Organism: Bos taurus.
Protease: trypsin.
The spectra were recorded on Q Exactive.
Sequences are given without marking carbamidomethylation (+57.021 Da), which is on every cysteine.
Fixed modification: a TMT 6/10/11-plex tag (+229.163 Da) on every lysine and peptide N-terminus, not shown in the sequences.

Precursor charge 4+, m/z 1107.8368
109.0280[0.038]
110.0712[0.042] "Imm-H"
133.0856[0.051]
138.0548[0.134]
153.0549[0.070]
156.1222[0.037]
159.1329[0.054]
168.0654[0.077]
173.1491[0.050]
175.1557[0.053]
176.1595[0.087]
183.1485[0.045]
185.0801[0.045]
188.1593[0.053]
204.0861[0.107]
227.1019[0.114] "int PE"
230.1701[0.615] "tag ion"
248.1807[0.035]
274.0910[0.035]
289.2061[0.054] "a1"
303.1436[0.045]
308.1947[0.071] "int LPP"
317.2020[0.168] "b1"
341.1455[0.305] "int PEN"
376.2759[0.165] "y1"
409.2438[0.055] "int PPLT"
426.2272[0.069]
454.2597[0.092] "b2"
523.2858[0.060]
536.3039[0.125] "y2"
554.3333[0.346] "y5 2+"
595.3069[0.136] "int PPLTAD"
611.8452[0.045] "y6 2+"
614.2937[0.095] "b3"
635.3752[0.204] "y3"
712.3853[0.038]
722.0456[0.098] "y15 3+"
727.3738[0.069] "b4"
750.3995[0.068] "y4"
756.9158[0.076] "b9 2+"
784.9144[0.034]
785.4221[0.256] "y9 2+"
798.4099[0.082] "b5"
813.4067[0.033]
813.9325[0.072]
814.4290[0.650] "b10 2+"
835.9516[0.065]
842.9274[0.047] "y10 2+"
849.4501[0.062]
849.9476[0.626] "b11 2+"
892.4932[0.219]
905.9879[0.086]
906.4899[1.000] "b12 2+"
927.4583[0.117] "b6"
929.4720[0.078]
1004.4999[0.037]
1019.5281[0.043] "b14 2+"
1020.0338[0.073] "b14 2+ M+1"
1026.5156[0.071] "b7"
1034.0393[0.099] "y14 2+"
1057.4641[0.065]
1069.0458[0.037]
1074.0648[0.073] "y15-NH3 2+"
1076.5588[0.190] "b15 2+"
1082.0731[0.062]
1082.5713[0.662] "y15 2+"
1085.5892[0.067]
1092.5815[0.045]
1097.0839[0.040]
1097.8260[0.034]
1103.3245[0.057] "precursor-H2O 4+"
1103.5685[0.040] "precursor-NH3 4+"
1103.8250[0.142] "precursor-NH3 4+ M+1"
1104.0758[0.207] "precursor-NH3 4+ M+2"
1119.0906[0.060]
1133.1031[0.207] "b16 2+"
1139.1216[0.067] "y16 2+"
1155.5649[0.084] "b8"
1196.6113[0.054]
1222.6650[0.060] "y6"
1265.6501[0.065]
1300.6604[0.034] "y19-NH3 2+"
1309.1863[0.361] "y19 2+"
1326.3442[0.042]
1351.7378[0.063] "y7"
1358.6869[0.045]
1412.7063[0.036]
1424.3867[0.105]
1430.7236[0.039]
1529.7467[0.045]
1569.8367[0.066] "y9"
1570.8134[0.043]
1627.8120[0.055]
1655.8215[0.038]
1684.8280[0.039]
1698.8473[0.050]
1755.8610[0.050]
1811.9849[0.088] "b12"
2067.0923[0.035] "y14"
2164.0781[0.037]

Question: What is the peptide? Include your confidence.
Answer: SHCIAEVEKDAIPENLPPLTADFAEDKDVCK
Match confidence: 99%
Runners-up: nothing close